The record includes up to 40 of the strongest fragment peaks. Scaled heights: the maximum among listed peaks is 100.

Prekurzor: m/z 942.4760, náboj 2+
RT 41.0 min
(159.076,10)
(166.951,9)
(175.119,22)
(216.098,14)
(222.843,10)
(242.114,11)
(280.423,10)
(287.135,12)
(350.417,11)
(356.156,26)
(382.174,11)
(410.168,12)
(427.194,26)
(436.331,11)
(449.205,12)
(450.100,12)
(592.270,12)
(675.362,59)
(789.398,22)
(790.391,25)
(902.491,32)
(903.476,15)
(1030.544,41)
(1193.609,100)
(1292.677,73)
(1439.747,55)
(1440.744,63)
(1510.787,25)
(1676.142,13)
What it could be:
* SANTAFVYQLNNC[Carbamidomethyl]LLR | 0.99
PTMs: carbamidomethylation on C13; Mass error: +0.8 ppm; Explained intensity: 78%; Bonds covered: 10 of 15; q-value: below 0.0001; Protein match: Hypothetical lipoprotein (Fjoh_4720, A5FAP7); Precursor neutral mass: 1882.937 Da; Order taken from the database: S1-A2, N3-T4, N12-L15
Matched peaks: {"y(1)": 175.119, "y(5)": 675.362, "y(6)": 789.398, "y(7)": 902.491, "y(8)": 1030.544, "y(9)": 1193.609, "y(10)": 1292.677, "y(11)": 1439.747, "y(12)": 1510.787, "b(2)": 159.076, "b(6)": 592.270, "b(4)-H2O": 356.156, "b(5)-H2O": 427.194, "internal NT": 216.098, "internal ANT": 287.135, "y(11) M+1": 1440.744}

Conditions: Source species: Flavobacterium johnsoniae UW101. Experimental condition: strain: UW101; extract: SDS-PAGE gel bands, trypsin digest. Proteins were cut into peptides with trypsin. The mass spectrometer was Orbitrap Fusion Lumos.